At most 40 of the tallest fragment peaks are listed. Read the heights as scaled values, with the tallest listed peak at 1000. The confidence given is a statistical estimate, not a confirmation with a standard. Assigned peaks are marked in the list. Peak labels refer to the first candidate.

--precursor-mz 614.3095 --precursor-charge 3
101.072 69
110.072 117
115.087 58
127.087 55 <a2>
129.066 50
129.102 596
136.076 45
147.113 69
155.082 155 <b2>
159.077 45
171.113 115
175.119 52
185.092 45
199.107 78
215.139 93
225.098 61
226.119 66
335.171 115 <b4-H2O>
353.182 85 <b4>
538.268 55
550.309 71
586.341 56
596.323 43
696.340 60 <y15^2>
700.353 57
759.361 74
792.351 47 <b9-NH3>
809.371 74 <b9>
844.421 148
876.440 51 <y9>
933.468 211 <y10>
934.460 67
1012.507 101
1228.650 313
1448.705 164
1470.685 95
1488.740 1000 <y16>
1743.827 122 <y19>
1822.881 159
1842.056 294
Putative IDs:
* PGPTPSGTNVGSSGRSPSKA, probability 0.90
Modified residues: none; Elemental formula: C75H125N25O29; Protein match: Protein transport protein Sec61 subunit beta (Sec61b, Q9CQS8); Position in protein: 2-21; Measured neutral mass: 1839.907 Da; Order not shown by the fragments: P3-T4, S6-N9, S12-A20

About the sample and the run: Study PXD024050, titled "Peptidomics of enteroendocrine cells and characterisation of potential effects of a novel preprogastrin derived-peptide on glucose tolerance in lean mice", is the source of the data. The sample analysed here came from Mus musculus. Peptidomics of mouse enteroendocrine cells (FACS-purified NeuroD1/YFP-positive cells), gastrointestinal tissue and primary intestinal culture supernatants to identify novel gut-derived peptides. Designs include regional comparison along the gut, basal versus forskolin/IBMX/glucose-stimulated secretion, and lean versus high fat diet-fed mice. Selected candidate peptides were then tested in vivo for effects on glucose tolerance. Note that the peptides were measured with no protease digestion. Spectrometer: Q Exactive.